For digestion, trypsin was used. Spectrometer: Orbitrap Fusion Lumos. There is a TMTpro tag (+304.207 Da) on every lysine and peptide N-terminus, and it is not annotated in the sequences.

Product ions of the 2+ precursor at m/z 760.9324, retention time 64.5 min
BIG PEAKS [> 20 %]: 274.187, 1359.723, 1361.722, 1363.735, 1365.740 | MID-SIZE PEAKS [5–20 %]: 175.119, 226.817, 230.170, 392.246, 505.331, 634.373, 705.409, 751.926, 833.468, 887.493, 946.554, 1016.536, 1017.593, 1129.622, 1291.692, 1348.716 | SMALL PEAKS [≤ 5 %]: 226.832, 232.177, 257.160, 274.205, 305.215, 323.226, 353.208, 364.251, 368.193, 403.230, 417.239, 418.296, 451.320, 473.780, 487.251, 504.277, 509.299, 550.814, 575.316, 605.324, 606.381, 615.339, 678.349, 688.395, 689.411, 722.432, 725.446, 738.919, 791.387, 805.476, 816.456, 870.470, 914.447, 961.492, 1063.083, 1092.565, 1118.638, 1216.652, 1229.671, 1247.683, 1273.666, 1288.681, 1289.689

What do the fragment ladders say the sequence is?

Precursor: m/z 760.9324; charge: 2+; neutral mass: 1519.850 Da.

The y ions, taken from the C-terminus, build up from water plus a proton (19.018):
y1 175.119: +156.101 = R
y2 274.187: +99.068 = V
y3 403.230: +129.043 = E
y4 504.277: +101.047 = T
y5 575.316: +71.039 = A
y6 688.395: +113.079 = L/I
y7 816.456: +128.061 = Q
y8 887.493: +71.037 = A
y9 1016.536: +129.043 = E
y10 1129.622: +113.086 = L/I
Interval from the last y ion to the full peptide (MH+): 391.24 = S with the terminal +304.21

b series, read from the N-terminus, beginning at a proton (1.007):
b1 392.246: +391.239 = S with the terminal +304.21
b2 505.331: +113.085 = L/I
b3 634.373: +129.042 = E
b4 705.409: +71.036 = A
b5 833.468: +128.059 = Q
b6 946.554: +113.086 = L/I
b7 1017.593: +71.039 = A
b8 1118.638: +101.045 = T
b9 1247.683: +129.045 = E
What is left from the last b ion to MH+ less water: 255.16 = tentatively R + V, order unknown

Peptide: SLEAQLATEVR | calculated mass: 1519.853 Da. Caveat: nothing in these steps tells L from I.

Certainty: 99%
What each peak is: [(175.119, "y1"), (257.160, "y2-NH3"), (274.187, "y2"), (305.215, "intact tag"), (364.251, "a1"), (392.246, "b1"), (403.230, "y3"), (487.251, "y4-NH3"), (504.277, "y4"), (505.331, "b2"), (575.316, "y5"), (606.381, "a3"), (634.373, "b3"), (688.395, "y6"), (705.409, "b4"), (751.926, "precursor-H2O 2+"), (805.476, "a5"), (816.456, "y7"), (833.468, "b5"), (870.470, "y8-NH3"), (887.493, "y8"), (946.554, "b6"), (1016.536, "y9"), (1017.593, "b7"), (1118.638, "b8"), (1129.622, "y10"), (1229.671, "b9-H2O"), (1247.683, "b9")]